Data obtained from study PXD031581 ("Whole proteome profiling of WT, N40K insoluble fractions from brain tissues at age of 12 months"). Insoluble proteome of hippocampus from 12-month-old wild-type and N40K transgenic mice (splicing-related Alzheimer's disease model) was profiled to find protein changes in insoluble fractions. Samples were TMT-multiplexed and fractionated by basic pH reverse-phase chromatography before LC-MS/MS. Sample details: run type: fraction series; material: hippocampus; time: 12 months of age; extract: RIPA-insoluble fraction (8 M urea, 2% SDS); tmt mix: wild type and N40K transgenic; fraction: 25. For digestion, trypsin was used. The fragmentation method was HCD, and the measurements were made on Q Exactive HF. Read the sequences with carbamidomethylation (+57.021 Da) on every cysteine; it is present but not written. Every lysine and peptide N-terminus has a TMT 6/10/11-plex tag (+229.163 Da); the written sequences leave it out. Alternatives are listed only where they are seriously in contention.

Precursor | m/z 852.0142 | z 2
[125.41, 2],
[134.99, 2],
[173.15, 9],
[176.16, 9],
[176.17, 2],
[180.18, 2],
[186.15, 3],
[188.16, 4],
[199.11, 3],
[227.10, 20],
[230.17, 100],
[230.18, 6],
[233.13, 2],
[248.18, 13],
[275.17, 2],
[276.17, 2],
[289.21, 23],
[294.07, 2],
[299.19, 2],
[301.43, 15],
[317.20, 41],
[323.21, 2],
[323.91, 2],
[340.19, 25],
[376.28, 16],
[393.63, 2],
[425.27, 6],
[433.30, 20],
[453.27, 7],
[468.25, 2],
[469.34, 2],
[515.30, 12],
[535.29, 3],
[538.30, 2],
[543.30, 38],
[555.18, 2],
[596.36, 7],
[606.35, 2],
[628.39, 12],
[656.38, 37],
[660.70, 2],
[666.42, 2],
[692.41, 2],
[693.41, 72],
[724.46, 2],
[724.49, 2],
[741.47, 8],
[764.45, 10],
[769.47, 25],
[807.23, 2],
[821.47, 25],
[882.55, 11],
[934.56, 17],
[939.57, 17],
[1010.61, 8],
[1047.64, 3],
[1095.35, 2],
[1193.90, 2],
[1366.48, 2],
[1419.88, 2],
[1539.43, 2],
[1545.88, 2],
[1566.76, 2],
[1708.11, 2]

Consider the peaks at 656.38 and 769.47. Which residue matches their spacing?
The spacing of 113.09 matches leucine or isoleucine (L/I), whose residue mass is 113.08.

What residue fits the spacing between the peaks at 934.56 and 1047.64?
Subtraction gives 113.08, which matches the residue mass of leucine or isoleucine (L/I) (113.08).

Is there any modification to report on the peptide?
No, none to report.

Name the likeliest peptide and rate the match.
SPELLLGAPYGK
Posterior probability: 99%

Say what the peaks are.
m/z 199.11: PE-CO internal
m/z 227.10: PE internal
m/z 230.17: cleaved tag
m/z 289.21: a1
m/z 317.20: b1
m/z 340.19: PEL internal
m/z 376.28: y1
m/z 433.30: y2
m/z 453.27: PELL internal
m/z 515.30: a3
m/z 543.30: b3
m/z 596.36: y3
m/z 628.39: a4
m/z 656.38: b4
m/z 693.41: y4
m/z 741.47: a5
m/z 764.45: y5
m/z 769.47: b5
m/z 821.47: y6
m/z 882.55: b6
m/z 934.56: y7
m/z 939.57: b7
m/z 1010.61: b8
m/z 1047.64: y8

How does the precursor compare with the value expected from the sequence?
The m/z should be 852.0108 in theory, so the error is +4.0 ppm.

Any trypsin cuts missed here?
No missed sites.

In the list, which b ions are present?
b1, b3, b4, b5, b6, b7 and b8.